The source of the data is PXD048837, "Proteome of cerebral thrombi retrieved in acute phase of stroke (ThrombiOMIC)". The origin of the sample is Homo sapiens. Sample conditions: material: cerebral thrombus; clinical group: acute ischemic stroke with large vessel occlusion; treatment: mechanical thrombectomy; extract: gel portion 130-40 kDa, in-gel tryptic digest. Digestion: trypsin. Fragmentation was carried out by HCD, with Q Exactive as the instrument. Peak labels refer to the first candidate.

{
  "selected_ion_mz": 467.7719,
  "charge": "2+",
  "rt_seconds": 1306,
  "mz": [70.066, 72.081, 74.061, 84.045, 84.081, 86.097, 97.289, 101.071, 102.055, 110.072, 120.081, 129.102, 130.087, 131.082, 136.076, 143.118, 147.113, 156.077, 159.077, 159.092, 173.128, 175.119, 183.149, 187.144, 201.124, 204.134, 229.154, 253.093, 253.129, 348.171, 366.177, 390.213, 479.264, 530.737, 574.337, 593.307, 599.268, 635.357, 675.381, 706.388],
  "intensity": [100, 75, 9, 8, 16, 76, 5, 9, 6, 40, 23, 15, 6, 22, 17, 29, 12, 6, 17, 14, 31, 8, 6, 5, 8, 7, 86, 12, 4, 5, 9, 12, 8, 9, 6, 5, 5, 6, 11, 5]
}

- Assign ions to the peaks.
  229.154 → y2
253.093 → b2
366.177 → b3
479.264 → b4
635.357 → b6
706.388 → b7
70.066 → Imm-P
72.081 → Imm-V
86.097 → Imm-L/I
110.072 → Imm-H

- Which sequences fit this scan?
    HDLLVGAPL [very likely, 95%]

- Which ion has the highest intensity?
  m/z 70.066 represents Imm-P, namely the immonium ion of proline.

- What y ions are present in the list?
  y2.

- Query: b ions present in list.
  b2, b3, b4, b6 and b7.